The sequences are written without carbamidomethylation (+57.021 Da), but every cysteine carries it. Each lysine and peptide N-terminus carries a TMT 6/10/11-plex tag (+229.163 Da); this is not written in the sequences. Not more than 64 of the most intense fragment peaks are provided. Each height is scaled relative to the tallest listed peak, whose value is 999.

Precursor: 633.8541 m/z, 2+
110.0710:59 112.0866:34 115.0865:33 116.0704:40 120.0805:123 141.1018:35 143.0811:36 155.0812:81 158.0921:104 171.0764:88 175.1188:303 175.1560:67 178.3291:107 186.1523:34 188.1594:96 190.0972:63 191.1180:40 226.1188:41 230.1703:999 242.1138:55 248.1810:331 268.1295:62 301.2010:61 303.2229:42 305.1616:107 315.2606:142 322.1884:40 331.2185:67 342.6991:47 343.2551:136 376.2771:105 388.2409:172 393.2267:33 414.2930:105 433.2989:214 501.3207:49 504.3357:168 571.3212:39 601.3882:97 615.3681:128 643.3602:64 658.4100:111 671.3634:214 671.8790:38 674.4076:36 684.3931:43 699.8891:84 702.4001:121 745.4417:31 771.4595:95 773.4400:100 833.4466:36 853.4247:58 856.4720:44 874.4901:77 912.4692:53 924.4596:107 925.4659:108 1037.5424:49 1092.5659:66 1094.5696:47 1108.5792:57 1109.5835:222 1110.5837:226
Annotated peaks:
m/z 175.1188: y1 +R
m/z 322.1884: y2 +F
m/z 393.2267: y3 +A
m/z 853.4247: y8
m/z 924.4596: y9 +A
m/z 343.2551: b1 +I
m/z 414.2930: b2 +A
m/z 501.3207: b3 +S
m/z 615.3681: b4 +N
m/z 702.4001: b5 +S
m/z 773.4400: b6 +A
m/z 874.4901: b7 +T
m/z 158.0921: y1-NH3
m/z 305.1616: y2-NH3
m/z 684.3931: b5-H2O
m/z 856.4720: b7-H2O
m/z 315.2606: a1
m/z 674.4076: a5
m/z 745.4417: a6
m/z 112.0866: immonium R-NH3
m/z 120.0805: immonium F
m/z 230.1703: intact tag
m/z 925.4659: y9 iso1
Best match: IASNSATAFR (confidence 99%)
Modifications: only the fixed ones | Elemental formula: C52[13C]4H92N15[15N]O17 | Monoisotopic mass: 1265.6931 Da | Mass error: +0.4 ppm | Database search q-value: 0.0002 | From protein: Collagen alpha-3(VI) chain (COL6A3, P12111) | Taxon: Homo sapiens | Observed mass: 1265.694 Da | Stretches of unproven order: none

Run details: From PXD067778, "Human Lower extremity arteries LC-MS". organism=Homo sapiens. Recorded for this sample: material: lower extremity artery. Cleavage enzyme: trypsin. Measured on TripleTOF 5600 (HCD).